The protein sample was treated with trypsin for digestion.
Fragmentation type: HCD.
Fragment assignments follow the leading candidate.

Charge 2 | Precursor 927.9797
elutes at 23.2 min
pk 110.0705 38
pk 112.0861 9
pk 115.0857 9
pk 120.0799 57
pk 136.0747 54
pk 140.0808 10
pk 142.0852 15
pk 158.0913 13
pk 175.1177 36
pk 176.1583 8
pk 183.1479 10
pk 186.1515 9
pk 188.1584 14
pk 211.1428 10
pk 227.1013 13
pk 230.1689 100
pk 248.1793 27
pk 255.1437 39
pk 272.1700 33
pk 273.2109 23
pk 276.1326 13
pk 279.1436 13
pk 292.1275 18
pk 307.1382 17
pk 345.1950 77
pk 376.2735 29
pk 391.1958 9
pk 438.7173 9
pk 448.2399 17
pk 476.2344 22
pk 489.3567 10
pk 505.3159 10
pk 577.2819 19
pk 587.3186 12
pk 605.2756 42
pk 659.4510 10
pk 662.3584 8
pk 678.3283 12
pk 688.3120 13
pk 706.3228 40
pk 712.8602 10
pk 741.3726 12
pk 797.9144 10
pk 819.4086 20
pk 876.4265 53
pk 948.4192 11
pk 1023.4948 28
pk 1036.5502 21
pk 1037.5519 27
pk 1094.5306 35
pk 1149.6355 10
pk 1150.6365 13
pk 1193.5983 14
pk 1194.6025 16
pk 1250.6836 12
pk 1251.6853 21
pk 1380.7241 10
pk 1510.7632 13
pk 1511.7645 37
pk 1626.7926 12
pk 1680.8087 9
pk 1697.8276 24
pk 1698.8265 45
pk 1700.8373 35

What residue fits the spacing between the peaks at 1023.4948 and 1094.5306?
The spacing of 71.0358 matches alanine (A), whose residue mass is 71.0371.

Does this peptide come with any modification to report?
Yes, the peptide has a TMT 6/10/11-plex tag on the N-terminus.

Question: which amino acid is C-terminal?
Arginine (R).

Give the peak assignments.
112.0861 [R-NH3 immonium]; 120.0799 [F immonium]; 136.0747 [Y immonium]; 158.0913 [y1-NH3]; 175.1177 [y1]; 230.1689 [tag ion]; 255.1437 [y2-NH3]; 272.1700 [y2]; 276.1326 [internal GFA]; 292.1275 [internal YQ]; 345.1950 [b1]; 391.1958 [internal VYQ]; 448.2399 [a2]; 476.2344 [b2]; 577.2819 [a3]; 605.2756 [b3]; 662.3584 [y5]; 678.3283 [a4]; 688.3120 [b4-H2O]; 706.3228 [b4]; 819.4086 [b5]; 876.4265 [b6]; 1023.4948 [b7]; 1036.5502 [y9]; 1037.5519 [y9+i]; 1094.5306 [b8]; 1149.6355 [y10]; 1150.6365 [y10+i]; 1193.5983 [b9]; 1194.6025 [b9+i]; 1250.6836 [y11]; 1510.7632 [y13]

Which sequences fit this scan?
[+229.1629]-DMETIGFAVYQVPR
Posterior probability: 99%
Competing matches: none in contention

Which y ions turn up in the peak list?
y1, y2, y5, y9, y10, y11 and y13.

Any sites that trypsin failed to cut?
Count: 0.